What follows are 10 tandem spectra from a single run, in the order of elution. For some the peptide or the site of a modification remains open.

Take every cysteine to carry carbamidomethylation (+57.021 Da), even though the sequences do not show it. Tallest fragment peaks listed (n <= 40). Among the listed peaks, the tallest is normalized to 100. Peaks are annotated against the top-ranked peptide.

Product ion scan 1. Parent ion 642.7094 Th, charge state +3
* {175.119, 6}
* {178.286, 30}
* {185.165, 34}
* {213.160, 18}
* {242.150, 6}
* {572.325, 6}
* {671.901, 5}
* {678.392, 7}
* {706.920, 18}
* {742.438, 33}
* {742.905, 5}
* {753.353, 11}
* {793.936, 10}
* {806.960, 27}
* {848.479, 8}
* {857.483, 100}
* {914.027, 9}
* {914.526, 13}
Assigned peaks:
* 706.92 = y13++
* 742.44 = y14++ +A
* 806.96 = y15++ +E
* 857.48 = y16++ +T
* 914.03 = y17++ +L
* 213.16 = b2 +VL
* 848.48 = y16-H2O++
* 185.17 = a2
* 242.15 = internal-AAV
* 914.53 = y17++ M+1
Top candidate: VLTEAAVAGKRDELRGLK
Estimated probability: 90%
Modifications: none | Chemical formula: C83H148N26O26 | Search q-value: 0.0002

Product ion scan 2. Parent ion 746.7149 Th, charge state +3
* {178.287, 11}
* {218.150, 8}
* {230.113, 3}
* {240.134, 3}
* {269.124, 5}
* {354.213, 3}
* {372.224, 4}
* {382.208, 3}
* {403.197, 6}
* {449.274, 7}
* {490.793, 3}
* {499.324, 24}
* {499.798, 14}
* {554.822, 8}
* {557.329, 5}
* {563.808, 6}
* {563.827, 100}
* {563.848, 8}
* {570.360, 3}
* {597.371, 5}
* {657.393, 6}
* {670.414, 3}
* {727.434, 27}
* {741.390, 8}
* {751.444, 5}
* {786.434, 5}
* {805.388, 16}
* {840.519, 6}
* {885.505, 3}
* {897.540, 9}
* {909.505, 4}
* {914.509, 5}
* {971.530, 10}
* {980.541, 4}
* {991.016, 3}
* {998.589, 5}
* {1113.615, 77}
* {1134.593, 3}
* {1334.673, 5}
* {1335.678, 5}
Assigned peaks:
* 805.39 = y6
* 403.20 = y6++
* 597.37 = b5
* 751.44 = b7 +PG
* 914.51 = b8 +Y
* 971.53 = b9 +G
* 1134.59 = b10 +Y
* 1334.67 = b12 +AE
* 741.39 = y6-CH4SO
* 1335.68 = b12 M+1
Top candidate: RLVDLPGYGYAEVPEEM[Oxidation]KR
Estimated probability: 90%
Modifications: oxidation on M17 | Chemical formula: C99H156N26O31S | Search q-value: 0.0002

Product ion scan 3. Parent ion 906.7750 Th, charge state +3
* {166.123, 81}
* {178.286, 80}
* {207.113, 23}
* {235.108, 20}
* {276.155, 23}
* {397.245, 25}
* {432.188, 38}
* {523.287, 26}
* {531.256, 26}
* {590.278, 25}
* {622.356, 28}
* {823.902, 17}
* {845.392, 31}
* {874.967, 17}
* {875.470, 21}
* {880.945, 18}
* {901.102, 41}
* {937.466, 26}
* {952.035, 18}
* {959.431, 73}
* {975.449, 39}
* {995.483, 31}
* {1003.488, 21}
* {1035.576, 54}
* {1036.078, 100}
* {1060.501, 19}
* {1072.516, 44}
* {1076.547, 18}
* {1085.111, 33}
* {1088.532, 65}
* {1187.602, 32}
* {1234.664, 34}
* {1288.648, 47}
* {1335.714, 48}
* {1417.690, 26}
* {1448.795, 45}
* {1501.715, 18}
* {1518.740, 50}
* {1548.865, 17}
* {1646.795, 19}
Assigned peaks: no ion series assigned
Top candidate: no peptide assigned

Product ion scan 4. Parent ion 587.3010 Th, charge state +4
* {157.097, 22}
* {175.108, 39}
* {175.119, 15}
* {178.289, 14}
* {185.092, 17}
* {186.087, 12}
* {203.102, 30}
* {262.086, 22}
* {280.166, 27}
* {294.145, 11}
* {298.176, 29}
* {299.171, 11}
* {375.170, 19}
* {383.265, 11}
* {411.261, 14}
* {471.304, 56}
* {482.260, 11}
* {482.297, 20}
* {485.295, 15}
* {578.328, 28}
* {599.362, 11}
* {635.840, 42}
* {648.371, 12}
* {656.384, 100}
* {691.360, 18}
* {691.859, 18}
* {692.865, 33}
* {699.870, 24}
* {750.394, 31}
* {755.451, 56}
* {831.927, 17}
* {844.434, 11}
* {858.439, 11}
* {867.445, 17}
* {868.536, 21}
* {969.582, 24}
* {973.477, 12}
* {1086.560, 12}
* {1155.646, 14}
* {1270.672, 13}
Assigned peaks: no ion series assigned
Top candidate: no confident match

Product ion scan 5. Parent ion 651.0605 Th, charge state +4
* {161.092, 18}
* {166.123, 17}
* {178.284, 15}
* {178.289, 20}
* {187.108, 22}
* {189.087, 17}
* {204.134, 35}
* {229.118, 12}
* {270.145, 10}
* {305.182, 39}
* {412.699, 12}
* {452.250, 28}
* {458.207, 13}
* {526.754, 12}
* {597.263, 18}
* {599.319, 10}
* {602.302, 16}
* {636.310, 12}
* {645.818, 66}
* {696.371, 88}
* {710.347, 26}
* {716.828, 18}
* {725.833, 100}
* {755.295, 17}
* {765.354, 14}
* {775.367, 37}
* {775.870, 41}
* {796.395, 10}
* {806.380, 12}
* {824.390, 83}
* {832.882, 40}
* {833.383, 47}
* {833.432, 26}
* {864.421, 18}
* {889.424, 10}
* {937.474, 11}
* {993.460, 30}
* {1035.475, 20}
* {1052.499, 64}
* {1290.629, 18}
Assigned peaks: no ion series assigned
Top candidate: unidentified

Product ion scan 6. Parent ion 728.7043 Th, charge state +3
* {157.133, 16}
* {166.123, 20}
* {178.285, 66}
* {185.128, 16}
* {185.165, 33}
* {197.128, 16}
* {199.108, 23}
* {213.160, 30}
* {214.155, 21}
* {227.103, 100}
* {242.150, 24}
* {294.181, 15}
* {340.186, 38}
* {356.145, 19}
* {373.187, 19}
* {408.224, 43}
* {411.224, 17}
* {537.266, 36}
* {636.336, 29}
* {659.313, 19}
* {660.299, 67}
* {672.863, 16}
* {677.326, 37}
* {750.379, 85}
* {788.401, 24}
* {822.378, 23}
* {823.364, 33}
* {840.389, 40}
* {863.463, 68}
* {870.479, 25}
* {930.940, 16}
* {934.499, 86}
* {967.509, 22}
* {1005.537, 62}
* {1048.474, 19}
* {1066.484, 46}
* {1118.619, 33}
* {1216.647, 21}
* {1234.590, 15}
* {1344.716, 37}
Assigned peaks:
* 294.18 = y2 +FK
* 408.22 = y3 +N
* 537.27 = y4 +E
* 636.34 = y5 +V
* 750.38 = y6 +N
* 863.46 = y7 +L
* 934.50 = y8 +A
* 1005.54 = y9 +A
* 1118.62 = y10 +L
* 1344.72 = y12 +PE
* 672.86 = y12++
* 242.15 = b2 +QI
* 677.33 = b6
* 840.39 = b7 +Y
* 1066.48 = b9 +PE
* 659.31 = b6-H2O
* 660.30 = b6-NH3
* 822.38 = b7-H2O
* 823.36 = b7-NH3
* 1048.47 = b9-H2O
* 214.16 = a2
* 157.13 = internal-LA-CO
* 185.13 = internal-LA
* 199.11 = internal-PE-CO
* 227.10 = internal-PE
* 340.19 = internal-PEL
* 411.22 = internal-PELA
Top candidate: QITGNYYPELAALNVENFK
Estimated probability: 99%
Modifications: none | Chemical formula: C100H150N24O31 | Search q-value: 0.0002

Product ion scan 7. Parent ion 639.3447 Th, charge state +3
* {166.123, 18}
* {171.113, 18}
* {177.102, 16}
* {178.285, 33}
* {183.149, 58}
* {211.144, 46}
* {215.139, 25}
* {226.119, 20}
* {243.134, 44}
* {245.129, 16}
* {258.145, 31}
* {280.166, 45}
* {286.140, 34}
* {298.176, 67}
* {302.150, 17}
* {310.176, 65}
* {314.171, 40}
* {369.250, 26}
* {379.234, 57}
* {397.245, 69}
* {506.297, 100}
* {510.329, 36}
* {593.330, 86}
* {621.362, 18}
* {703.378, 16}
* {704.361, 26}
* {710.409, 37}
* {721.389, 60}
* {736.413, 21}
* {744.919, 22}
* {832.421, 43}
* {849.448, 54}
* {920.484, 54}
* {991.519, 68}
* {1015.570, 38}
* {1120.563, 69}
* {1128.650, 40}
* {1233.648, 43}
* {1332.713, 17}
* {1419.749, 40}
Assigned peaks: no ion series assigned
Top candidate: no confident match

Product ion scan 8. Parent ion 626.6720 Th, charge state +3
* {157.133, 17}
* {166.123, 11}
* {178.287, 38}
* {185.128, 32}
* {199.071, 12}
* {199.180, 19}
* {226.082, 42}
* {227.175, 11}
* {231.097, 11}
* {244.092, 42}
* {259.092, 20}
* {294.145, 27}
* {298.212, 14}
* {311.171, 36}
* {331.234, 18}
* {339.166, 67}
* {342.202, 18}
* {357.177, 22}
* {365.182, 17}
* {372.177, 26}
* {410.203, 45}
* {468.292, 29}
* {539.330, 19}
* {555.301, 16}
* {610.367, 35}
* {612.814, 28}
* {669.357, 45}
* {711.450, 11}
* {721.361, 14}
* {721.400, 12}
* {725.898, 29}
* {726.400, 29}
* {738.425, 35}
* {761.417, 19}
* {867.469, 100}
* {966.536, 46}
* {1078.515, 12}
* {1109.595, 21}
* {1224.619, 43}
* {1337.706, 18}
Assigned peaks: no ion series assigned
Top candidate: no peptide assigned

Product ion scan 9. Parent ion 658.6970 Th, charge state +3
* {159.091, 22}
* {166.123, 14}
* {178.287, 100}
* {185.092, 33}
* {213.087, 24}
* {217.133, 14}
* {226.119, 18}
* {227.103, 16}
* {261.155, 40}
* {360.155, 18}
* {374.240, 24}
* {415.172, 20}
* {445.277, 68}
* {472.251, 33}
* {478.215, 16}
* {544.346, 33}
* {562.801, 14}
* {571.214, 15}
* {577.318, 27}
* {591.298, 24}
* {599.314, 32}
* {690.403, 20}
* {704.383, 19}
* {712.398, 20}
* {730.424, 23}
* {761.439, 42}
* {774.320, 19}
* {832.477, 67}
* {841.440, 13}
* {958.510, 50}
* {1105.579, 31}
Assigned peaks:
* 261.16 = y2 +NK
* 374.24 = y3 +L
* 445.28 = y4 +A
Top candidate: AALAQTRAVM[Oxidation]LQASTALNK
Estimated probability: 85%
Modifications: oxidation on M10 | Chemical formula: C83H148N26O27S | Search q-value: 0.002

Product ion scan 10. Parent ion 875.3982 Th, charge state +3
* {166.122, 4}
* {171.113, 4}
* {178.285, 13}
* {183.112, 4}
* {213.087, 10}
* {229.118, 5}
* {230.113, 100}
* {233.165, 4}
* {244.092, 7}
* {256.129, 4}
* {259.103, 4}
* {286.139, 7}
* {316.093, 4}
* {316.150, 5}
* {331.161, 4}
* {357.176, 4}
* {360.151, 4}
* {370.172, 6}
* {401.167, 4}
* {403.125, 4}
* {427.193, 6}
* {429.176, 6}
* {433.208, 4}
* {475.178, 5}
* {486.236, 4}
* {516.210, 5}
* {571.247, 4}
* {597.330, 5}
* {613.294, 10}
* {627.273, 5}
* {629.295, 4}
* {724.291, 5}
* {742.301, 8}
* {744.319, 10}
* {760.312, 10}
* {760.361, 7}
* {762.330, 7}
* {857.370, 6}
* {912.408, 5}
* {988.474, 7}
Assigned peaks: no ion series assigned
Top candidate: unknown

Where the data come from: Source organism: Escherichia coli. Anti-FLAG pulldown with TEV elution; sulfo-SDA crosslinking (50-1000 µM) with UV stimulation at 365 nm; LysC/trypsin digestion; Superdex peptide SEC fractionation; nanoLC on 50 cm EASY-Spray C18; Orbitrap Fusion Lumos DDA with HCD; xiSEARCH. The proteins had been digested by trypsin. What were the spectra measured on? Orbitrap Fusion Lumos.